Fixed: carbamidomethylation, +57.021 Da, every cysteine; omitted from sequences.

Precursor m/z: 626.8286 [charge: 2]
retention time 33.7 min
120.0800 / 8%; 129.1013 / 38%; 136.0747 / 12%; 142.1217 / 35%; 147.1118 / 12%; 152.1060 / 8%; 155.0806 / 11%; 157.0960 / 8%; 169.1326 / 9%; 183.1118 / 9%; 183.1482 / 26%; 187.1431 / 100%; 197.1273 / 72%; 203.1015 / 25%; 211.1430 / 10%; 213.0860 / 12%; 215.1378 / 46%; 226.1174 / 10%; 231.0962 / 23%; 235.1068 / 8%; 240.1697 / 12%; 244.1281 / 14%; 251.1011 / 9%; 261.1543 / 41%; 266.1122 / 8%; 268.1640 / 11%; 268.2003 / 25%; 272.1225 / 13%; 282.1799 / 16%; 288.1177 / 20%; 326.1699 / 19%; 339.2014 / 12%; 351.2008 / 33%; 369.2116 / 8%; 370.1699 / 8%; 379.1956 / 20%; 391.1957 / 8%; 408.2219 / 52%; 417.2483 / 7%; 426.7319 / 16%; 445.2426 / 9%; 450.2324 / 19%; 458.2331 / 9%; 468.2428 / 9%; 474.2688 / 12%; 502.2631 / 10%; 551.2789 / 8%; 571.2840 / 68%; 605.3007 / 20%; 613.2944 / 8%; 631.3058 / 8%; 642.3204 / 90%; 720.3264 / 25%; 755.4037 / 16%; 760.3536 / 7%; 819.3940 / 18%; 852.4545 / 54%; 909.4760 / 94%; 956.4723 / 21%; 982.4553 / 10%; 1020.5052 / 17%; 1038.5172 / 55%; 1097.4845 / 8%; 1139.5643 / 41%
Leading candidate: ITEGPIAYFNK, probability 0.99
Modifications: none | Theoretical neutral mass: 1251.6499 Da | Precursor error: -5.8 ppm | Bonds covered: 10 of 10 | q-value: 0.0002 | Protein: Surface antigen (D15) (Fjoh_1690, A5FJ90) | Protein's organism: Flavobacterium johnsoniae | Precursor neutral mass: 1251.643 Da | Order not shown by the fragments: none
Marked peaks:
120.0800 / 8% <imm(F)>; 129.1013 / 38% <y1-H2O>; 136.0747 / 12% <imm(Y)>; 142.1217 / 35% <unassigned>; 147.1118 / 12% <y1>; 152.1060 / 8% <unassigned>; 155.0806 / 11% <int(GP)>; 157.0960 / 8% <unassigned>; 169.1326 / 9% <unassigned>; 183.1118 / 9% <unassigned>; 183.1482 / 26% <int(PI-CO)>; 187.1431 / 100% <a2>; 197.1273 / 72% <b2-H2O>; 203.1015 / 25% <int(TE-CO)>; 211.1430 / 10% <int(PI)>; 213.0860 / 12% <int(TE-H2O)>; 215.1378 / 46% <b2>; 226.1174 / 10% <unassigned>; 231.0962 / 23% <int(TE)>; 235.1068 / 8% <int(AY)>; 240.1697 / 12% <unassigned>; 244.1281 / 14% <y2-NH3>; 251.1011 / 9% <unassigned>; 261.1543 / 41% <y2>; 266.1122 / 8% <unassigned>; 268.1640 / 11% <int(GPI)>; 268.2003 / 25% <unassigned>; 272.1225 / 13% <unassigned>; 282.1799 / 16% <int(PIA)>; 288.1177 / 20% <int(TEG)>; 326.1699 / 19% <b3-H2O>; 339.2014 / 12% <int(GPIA)>; 351.2008 / 33% <unassigned>; 369.2116 / 8% <unassigned>; 370.1699 / 8% <unassigned>; 379.1956 / 20% <unassigned>; 391.1957 / 8% <y3-NH3>; 408.2219 / 52% <y3>; 417.2483 / 7% <unassigned>; 426.7319 / 16% <y7 2+>; 445.2426 / 9% <int(PIAY)>; 450.2324 / 19% <unassigned>; 458.2331 / 9% <unassigned>; 468.2428 / 9% <unassigned>; 474.2688 / 12% <unassigned>; 502.2631 / 10% <unassigned>; 551.2789 / 8% <unassigned>; 571.2840 / 68% <y4>; 605.3007 / 20% <unassigned>; 613.2944 / 8% <unassigned>; 631.3058 / 8% <unassigned>; 642.3204 / 90% <y5>; 720.3264 / 25% <unassigned>; 755.4037 / 16% <y6>; 760.3536 / 7% <unassigned>; 819.3940 / 18% <unassigned>; 852.4545 / 54% <y7>; 909.4760 / 94% <y8>; 956.4723 / 21% <unassigned>; 982.4553 / 10% <unassigned>; 1020.5052 / 17% <y9-H2O>; 1038.5172 / 55% <y9>; 1097.4845 / 8% <unassigned>; 1139.5643 / 41% <y10>
Probable second peptide in the scan: GVDYVDFAPDR, charge 2, m/z 627.29; its peaks: b2 157.0960, b3 272.1225, y4 458.2331, y5 605.3007, y6 720.3264, y7 819.3940, y8 982.4553, y9 1097.4845

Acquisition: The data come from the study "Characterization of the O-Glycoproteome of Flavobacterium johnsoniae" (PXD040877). Sample organism: Flavobacterium johnsoniae UW101. The enzyme used for digestion was trypsin. The data come from Orbitrap Fusion Lumos.